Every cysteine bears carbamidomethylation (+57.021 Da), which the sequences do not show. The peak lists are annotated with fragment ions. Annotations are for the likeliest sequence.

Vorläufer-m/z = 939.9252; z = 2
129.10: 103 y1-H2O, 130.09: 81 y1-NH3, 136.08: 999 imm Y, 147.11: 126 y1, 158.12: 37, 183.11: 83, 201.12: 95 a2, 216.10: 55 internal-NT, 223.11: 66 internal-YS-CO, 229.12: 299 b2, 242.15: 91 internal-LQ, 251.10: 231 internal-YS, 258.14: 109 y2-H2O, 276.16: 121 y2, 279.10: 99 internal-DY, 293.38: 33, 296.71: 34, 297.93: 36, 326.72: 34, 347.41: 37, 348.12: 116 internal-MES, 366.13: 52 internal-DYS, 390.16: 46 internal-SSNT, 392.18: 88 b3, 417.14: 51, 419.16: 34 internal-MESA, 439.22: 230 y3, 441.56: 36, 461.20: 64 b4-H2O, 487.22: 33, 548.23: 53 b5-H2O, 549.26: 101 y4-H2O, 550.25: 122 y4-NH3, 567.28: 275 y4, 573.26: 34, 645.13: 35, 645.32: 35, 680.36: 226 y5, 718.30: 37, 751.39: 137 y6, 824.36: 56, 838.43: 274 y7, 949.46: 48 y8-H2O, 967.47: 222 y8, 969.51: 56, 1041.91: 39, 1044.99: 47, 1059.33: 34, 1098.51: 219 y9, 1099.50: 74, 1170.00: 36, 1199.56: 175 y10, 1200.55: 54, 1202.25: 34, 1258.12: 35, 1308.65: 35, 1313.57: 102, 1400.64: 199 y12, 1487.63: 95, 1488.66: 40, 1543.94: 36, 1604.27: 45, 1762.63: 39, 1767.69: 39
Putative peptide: LDYSSNTMESALQYEK
Confidence: 0.99
Theoretical neutral mass: 1877.8353 Da; Error: +0.3 ppm; Protein match: Cysteine--tRNA ligase, cytoplasmic (CARS1, P49589); Position in protein: 442-457

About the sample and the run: The sample under study is from Homo sapiens. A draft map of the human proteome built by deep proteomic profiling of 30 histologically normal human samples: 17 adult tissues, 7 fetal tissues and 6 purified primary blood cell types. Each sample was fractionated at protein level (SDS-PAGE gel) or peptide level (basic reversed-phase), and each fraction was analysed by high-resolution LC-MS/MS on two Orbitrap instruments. Conditions of this sample: clinical group: histologically normal; time: adult; material: B cells; extract: basic reversed-phase peptide fractionation; method: basic reversed-phase fractionation, LTQ Orbitrap Elite; fraction: 05. Peptide fragmentation: HCD.